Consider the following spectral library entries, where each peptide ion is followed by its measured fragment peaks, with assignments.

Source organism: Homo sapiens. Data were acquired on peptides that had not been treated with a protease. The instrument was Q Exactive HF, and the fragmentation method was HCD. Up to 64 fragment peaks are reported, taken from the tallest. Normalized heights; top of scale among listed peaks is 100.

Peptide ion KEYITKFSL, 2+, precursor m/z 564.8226
84.045; I=9.91 <Imm-E-H2O>
84.081; I=76.12 <Imm-K-NH3>
86.097; I=34.42 <Imm-L/I>
88.040; I=2.81
101.072; I=4.52
101.108; I=7.09 <a1>
102.055; I=5.33 <Imm-E>
110.072; I=16.21
115.087; I=2.15
118.087; I=2.71
120.081; I=23.49 <Imm-F>
129.103; I=100.00
132.102; I=9.95 <y1>
136.076; I=15.66 <Imm-Y>
141.103; I=2.10
143.118; I=3.39
166.053; I=2.80
169.097; I=2.22
171.113; I=3.19
173.129; I=6.18
185.165; I=2.59
195.113; I=3.20
197.165; I=2.15
200.103; I=2.23
201.124; I=3.07 <y2-H2O>
207.113; I=5.94
212.140; I=2.66
213.124; I=3.02
214.103; I=6.88
215.139; I=2.36
219.134; I=16.96 <y2>
222.124; I=2.31
226.156; I=2.60
230.150; I=15.08 <a2>
235.108; I=6.88
240.135; I=14.01 <b2-H2O>
241.119; I=4.98 <b2-NH3>
243.134; I=2.58
258.145; I=4.79 <b2>
377.219; I=2.18 <internal-TKF>
403.200; I=2.21 <b3-H2O>
406.199; I=2.42 <internal-EYI>
421.209; I=3.28 <b3>
455.757; I=2.02 <b7++>
485.273; I=2.61
490.759; I=2.08 <b8-NH3++>
494.299; I=6.52 <y4>
499.273; I=3.23 <b8++>
506.298; I=2.96 <a4>
528.856; I=8.94
534.294; I=2.39 <b4>
546.868; I=5.20
555.815; I=2.46 <p-H2O++>
556.307; I=5.30 <p-NH3++>
595.347; I=7.90 <y5>
635.345; I=2.98 <b5>
653.366; I=3.47
708.428; I=2.38 <y6>
740.397; I=2.22
747.344; I=2.63
763.437; I=4.12 <b6>
782.405; I=2.70
871.497; I=5.60 <y7>
910.506; I=3.03 <b7>
Probability: 99%

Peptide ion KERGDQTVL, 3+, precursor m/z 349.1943
73.085; I=2.85
74.061; I=12.07 <Imm-T>
84.045; I=11.11 <Imm-E-H2O>
84.081; I=23.79 <Imm-K-NH3>
86.097; I=100.00 <Imm-L/I>
101.072; I=7.03 <Imm-Q>
102.056; I=2.68 <Imm-E>
104.071; I=3.49
110.072; I=5.43
120.081; I=11.58
122.082; I=3.66
129.103; I=16.75
132.102; I=77.88 <y1>
136.076; I=2.53
143.118; I=3.97
154.087; I=3.70
155.118; I=2.32
173.129; I=6.96 <internal-TV-CO>
187.022; I=3.77
189.088; I=2.11
201.123; I=1.81 <internal-TV>
204.049; I=50.54
206.045; I=3.84
229.002; I=3.05
240.134; I=2.19 <b2-H2O>
245.786; I=7.92
251.461; I=9.48
257.464; I=1.90
260.793; I=4.41
266.469; I=4.46
284.484; I=3.11
285.138; I=5.16 <b5-NH3++>
290.159; I=2.53
293.651; I=5.71 <b5++>
302.165; I=4.58
320.675; I=3.02
335.170; I=5.01
343.683; I=3.50
351.700; I=1.77
352.688; I=4.76
357.681; I=6.95 <b6++>
376.689; I=3.05
377.182; I=2.11
377.676; I=3.09
385.202; I=1.78
385.693; I=6.65
390.194; I=3.07
390.686; I=11.81
394.207; I=12.26
399.199; I=22.50 <b7-H2O++>
399.694; I=13.66 <b7-NH3++>
408.204; I=16.15 <b7++>
421.728; I=2.23
426.223; I=2.99
434.736; I=3.47
435.229; I=4.33
443.741; I=11.56
448.733; I=3.38 <b8-H2O++>
457.739; I=1.95 <b8++>
586.297; I=3.88 <b5>
714.356; I=4.27 <b6>
771.374; I=2.39
797.392; I=7.50 <b7-H2O>
815.404; I=2.53 <b7>
Probability: 99%